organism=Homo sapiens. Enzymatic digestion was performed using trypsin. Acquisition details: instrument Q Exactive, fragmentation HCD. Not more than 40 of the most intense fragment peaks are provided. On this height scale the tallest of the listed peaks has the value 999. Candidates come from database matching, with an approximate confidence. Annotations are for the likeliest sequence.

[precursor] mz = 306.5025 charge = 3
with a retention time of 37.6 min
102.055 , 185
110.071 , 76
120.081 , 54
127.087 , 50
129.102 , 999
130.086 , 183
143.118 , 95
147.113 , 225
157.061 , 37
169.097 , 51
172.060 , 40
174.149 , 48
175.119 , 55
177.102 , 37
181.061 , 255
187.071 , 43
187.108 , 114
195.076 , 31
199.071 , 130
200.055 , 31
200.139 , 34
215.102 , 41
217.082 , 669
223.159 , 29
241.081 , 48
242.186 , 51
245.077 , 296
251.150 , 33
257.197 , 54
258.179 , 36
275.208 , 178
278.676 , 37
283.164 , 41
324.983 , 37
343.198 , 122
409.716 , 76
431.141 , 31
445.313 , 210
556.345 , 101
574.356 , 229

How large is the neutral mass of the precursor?
Subtract 1.00728 from the m/z and multiply the result by 3: 916.486 Da.

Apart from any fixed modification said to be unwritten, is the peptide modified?
Modifications to report: none.

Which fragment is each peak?
147.11 y1 +K | 275.21 y2 +K | 445.31 y4 +GL | 223.16 y4²⁺ | 574.36 y5 +E | 409.72 y7²⁺ +DE | 215.10 b2 +VD | 129.10 y1-H2O | 130.09 y1-NH3 | 257.20 y2-H2O | 258.18 y2-NH3 | 556.35 y5-H2O | 278.68 y5-H2O²⁺ | 343.20 y6-H2O²⁺ | 187.11 a2 | 431.14 internal DEEG | 102.06 imm(E)

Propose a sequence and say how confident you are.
{"VDEEGLKK": "99%"}